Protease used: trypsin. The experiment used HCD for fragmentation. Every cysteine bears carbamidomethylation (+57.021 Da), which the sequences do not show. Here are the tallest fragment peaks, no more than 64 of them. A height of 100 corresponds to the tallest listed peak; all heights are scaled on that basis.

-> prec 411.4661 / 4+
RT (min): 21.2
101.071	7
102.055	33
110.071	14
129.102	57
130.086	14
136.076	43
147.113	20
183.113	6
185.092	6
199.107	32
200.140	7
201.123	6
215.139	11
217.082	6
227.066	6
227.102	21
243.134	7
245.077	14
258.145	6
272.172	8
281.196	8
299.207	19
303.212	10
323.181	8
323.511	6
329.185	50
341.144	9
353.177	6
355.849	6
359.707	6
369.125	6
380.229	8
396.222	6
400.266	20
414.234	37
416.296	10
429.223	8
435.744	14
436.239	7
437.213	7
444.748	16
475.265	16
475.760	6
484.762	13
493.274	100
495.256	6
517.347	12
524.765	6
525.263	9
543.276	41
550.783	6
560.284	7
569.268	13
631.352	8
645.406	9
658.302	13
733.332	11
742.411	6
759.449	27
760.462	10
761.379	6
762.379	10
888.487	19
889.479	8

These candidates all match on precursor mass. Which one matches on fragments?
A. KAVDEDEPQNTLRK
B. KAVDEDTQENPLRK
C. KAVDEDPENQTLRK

Choice C, KAVDEDPENQTLRK. How many b and y ions does each candidate match? 14 for A, 11 for B and 17 for C.

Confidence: confident
Fragment matches: 101.071 [Q immonium] | 102.055 [E immonium] | 129.102 [y(1)-H2O] | 130.086 [y(1)-NH3] | 147.113 [y(1)] | 183.113 [b(2)-NH3] | 199.107 [b(4)-NH3 2+] | 200.140 [b(2)] | 215.139 [internal-TL] | 217.082 [internal-DE-CO] | 227.066 [internal-DE-H2O] | 227.102 [internal-PE] | 245.077 [internal-DE] | 281.196 [b(3)-H2O] | 299.207 [b(3)] | 303.212 [y(2)] | 329.185 [y(8) 3+] | 341.144 [internal-PEN] | 380.229 [y(6) 2+] | 396.222 [b(4)-H2O] | 414.234 [b(4)] | 416.296 [y(3)] | 435.744 [y(7)-H2O 2+] | 436.239 [y(7)-NH3 2+] | 444.748 [y(7) 2+] | 484.762 [y(8)-NH3 2+] | 493.274 [y(8) 2+] | 517.347 [y(4)] | 525.263 [b(5)-H2O] | 543.276 [b(5)] | 550.783 [y(9) 2+] | 645.406 [y(5)] | 658.302 [b(6)] | 742.411 [y(6)-NH3] | 759.449 [y(6)] | 888.487 [y(7)]